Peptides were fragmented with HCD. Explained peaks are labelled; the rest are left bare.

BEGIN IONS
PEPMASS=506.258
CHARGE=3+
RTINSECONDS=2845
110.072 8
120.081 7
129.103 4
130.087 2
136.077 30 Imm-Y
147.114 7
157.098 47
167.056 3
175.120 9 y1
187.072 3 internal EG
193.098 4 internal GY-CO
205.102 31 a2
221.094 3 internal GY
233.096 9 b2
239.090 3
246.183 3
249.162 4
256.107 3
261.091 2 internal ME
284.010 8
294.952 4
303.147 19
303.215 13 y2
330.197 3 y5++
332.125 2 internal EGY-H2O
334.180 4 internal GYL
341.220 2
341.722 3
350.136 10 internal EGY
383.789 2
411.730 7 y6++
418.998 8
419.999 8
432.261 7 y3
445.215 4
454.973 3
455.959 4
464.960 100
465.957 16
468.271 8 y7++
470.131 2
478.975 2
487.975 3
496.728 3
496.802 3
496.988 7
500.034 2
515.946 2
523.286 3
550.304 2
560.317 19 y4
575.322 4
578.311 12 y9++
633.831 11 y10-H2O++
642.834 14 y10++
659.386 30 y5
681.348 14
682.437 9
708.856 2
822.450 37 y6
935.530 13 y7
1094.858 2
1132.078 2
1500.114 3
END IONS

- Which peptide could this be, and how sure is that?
    TMEGYLYVQEKR (firm)

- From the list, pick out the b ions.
  b2.